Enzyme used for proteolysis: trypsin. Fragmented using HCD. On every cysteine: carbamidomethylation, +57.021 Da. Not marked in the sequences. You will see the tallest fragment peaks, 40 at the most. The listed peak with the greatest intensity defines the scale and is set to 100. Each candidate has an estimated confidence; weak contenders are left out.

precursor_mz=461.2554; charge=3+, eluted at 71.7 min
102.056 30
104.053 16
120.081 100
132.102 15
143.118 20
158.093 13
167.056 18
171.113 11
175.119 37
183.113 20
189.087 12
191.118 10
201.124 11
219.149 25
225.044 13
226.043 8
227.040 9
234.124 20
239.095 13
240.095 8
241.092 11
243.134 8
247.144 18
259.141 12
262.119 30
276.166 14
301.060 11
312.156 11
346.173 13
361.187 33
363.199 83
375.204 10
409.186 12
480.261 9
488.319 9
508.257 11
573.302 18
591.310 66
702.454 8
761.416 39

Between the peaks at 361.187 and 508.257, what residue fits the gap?
Difference 147.070, in line with phenylalanine (F) (residue mass 147.068).

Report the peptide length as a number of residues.
It has 12 residues.

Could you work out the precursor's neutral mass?
Take the m/z, subtract 1.00728, multiply what remains by 3, and you get 1380.744 Da.

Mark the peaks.
175.119 is y1, 276.166 is y2, 363.199 is y3, 591.310 is y5, 761.416 is y7, 247.144 is b2, 361.187 is b3, 508.257 is b4, 158.093 is y1-NH3, 259.141 is y2-NH3, 346.173 is y3-NH3, 573.302 is y5-H2O, 219.149 is a2, 480.261 is a4, 143.118 is int LG-CO, 171.113 is int LG, 189.087 is int ST, 234.124 is int FN-CO, 243.134 is int LE, 262.119 is int FN, 375.204 is int NFL, 409.186 is int FNF, 102.056 is Imm-E, 120.081 is Imm-F

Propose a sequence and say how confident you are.
VFNFLGLEVSTR (secure, 99%)

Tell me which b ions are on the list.
b2, b3 and b4.

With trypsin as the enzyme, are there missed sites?
None were missed.